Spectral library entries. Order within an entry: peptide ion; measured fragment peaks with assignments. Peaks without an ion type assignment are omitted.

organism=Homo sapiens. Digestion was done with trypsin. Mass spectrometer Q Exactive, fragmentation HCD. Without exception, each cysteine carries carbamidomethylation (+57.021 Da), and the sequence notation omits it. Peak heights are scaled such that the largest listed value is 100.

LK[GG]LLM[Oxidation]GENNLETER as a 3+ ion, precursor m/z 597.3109
  x=102.056 y=25 immonium E
  x=158.093 y=8 y1-NH3+
  x=175.119 y=66 y1+
  x=304.162 y=10 y2+
  x=356.230 y=21 b2+
  x=405.210 y=55 y3+
  x=469.315 y=21 b3+
  x=516.243 y=21 y4-H2O+
  x=534.254 y=100 y4+
  x=582.399 y=23 b4+
  x=616.351 y=9 int(K[GG]LLM[Oxidation])
  x=647.338 y=47 y5+
  x=665.438 y=7 b5-CH4SO+
  x=729.437 y=13 b5+
  x=744.354 y=8 y6-NH3+
  x=761.382 y=27 y6+
  x=786.456 y=7 b6+
  x=858.398 y=13 y7-NH3+
  x=875.425 y=37 y7+
  x=1044.463 y=7 y9-NH3+
Confidence: near certain